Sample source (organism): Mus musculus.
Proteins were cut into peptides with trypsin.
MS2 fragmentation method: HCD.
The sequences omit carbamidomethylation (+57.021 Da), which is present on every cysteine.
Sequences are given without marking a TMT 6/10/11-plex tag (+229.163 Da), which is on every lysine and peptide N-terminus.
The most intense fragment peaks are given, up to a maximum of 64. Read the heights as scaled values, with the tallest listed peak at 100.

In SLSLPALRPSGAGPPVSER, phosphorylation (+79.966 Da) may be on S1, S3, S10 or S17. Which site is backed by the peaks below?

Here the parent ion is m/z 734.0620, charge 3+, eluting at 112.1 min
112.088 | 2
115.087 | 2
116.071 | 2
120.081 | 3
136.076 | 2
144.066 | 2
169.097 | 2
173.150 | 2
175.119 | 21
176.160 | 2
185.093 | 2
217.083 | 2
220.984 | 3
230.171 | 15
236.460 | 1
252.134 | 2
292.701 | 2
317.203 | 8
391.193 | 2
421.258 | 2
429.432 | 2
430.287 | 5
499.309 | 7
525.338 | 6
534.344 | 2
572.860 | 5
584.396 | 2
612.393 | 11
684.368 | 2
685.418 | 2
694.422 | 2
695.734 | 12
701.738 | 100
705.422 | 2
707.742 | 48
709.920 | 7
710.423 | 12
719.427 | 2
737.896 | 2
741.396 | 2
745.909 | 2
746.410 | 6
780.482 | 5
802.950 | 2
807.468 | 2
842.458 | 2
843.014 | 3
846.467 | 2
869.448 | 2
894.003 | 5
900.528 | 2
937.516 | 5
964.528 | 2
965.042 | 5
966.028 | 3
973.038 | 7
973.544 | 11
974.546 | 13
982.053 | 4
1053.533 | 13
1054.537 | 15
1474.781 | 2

The modification is located at S3, i.e. SLS[Phospho]LPALRPSGAGPPVSER. b1 at 317.203 and b2 at 430.287 will fit S3 but will not fit S1. There is a fit between y15²⁺ at 745.909 and y11 at 1053.533 and S3, and none between y15²⁺ at 745.909 and y11 at 1053.533 and S10. Ion evidence (y6 at 684.368, y9 at 869.448 and y11 at 1053.533) fits S3, not S17.

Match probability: 0.99
Peak assignments: 175.12 y1; 230.17 cleaved tag; 1054.54 y11 M+1; 1053.53 y11; 710.42 b13-H3PO4²⁺ M+1; 612.39 b4-H3PO4; 317.20 b1; 709.92 b13-H3PO4²⁺; 499.31 b3-H3PO4; 525.34 b8-H3PO4²⁺; 430.29 b2; 780.48 b6-H3PO4; 684.37 y6; 112.09 imm(R-NH3); 869.45 y9; 391.19 y3; 745.91 y15²⁺; 741.40 y7; 252.13 int GPP